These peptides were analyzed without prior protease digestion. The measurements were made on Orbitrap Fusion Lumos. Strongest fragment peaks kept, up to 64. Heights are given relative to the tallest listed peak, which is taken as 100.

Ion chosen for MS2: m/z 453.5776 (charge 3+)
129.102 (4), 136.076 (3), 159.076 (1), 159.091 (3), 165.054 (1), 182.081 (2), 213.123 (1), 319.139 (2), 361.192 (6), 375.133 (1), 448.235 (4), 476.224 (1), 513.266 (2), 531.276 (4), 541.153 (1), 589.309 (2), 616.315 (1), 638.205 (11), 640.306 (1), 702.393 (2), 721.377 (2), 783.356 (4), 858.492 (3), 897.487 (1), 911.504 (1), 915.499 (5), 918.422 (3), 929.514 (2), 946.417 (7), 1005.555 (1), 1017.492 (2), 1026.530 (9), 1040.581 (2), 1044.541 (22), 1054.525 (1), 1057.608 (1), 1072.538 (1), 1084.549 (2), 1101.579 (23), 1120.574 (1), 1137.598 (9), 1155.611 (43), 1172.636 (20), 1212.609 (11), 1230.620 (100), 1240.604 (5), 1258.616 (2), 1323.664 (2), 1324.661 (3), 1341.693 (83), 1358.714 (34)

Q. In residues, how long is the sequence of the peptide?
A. 10 residues in total.

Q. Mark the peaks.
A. 476.224 -> y3; 589.309 -> y4; 702.393 -> y5; 858.492 -> y6; 1101.579 -> y8; 1230.620 -> y9; 1084.549 -> y8-NH3; 1212.609 -> y9-H2O; 640.306 -> b5-NH3; 1137.598 -> b9-NH3; 1358.714 -> precursor; 159.091 -> imm(W)

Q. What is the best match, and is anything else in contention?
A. KENERLLRDW 99%

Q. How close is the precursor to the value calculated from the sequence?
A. The theoretical value, m/z 453.5774, yields a relative error of +0.5 ppm.